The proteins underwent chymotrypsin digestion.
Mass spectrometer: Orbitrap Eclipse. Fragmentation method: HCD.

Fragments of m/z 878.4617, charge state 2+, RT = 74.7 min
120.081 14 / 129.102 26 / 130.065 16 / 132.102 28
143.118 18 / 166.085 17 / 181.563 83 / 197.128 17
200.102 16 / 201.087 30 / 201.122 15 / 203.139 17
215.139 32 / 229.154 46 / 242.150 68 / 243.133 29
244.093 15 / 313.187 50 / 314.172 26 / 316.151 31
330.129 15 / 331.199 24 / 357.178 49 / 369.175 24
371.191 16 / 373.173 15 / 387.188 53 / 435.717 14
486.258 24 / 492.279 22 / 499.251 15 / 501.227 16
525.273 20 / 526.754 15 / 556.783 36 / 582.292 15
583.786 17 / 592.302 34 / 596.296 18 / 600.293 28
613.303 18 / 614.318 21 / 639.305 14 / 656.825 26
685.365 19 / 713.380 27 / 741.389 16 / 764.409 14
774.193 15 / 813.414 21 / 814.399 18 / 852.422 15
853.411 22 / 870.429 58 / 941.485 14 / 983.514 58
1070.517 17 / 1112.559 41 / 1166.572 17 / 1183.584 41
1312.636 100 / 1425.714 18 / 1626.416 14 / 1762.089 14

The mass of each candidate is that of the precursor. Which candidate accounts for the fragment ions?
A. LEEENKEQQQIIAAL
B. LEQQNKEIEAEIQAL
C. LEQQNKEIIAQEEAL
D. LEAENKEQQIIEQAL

LEQQNKEIEAEIQAL, choice B.

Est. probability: 0.99
Fragment matches: y1 at 132.10, y2 at 203.14, y3 at 331.20, b2 at 243.13, b3 at 371.19, b4 at 499.25, b5 at 613.30, b6 at 741.39, b7 at 870.43, b7(2+) at 435.72, b8 at 983.51, b9 at 1112.56, b9(2+) at 556.78, b10 at 1183.58, b10(2+) at 592.30, b11 at 1312.64, b11(2+) at 656.83, b12 at 1425.71, y3-H2O at 313.19, y3-NH3 at 314.17, y14-NH3(2+) at 813.41, b7-H2O at 852.42, b7-NH3 at 853.41, b10-NH3 at 1166.57, b10-NH3(2+) at 583.79, a2 at 215.14, internal QA at 200.10, internal EA at 201.09, internal IQ at 242.15, internal EAE at 330.13